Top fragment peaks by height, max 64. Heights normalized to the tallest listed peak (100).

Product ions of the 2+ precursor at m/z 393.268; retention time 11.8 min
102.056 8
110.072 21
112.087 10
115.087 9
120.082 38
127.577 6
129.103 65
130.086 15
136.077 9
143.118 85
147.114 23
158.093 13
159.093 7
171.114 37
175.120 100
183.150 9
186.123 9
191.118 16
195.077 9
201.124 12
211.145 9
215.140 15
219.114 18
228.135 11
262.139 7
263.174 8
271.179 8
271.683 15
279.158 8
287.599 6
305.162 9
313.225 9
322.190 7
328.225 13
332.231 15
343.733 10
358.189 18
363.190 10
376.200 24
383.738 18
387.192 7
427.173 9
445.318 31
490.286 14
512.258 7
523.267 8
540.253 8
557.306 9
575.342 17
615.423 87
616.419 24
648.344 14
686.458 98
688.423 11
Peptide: VAGILGKK (99%)
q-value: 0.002
Source protein: Secretion protein HlyD (C3Y92_16380, A0A4V0YR65)
Location: 311-318
Neutral mass: 784.521 Da
Order not shown by the fragments: G6-K7
Fragment matches: 129.103 (y1-H2O), 130.086 (y1-NH3), 143.118 (a2), 147.114 (y1), 171.114 (b2), 228.135 (b3), 332.231 (y3), 343.733 (y7²⁺), 445.318 (y4), 615.423 (y6), 686.458 (y7)

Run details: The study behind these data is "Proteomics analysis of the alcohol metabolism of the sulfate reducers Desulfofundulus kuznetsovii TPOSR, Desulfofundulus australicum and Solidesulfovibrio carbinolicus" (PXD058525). Sample details: material: cells; genotype: wild type; treatment: electron donor: methanol; dose: 20 mM; medium: sulfate basal medium with cobalt and vitamin B12; time: mid-exponential phase. Protease for the digest: trypsin. Note that the data were acquired on Orbitrap Exploris 480 with HCD fragmentation.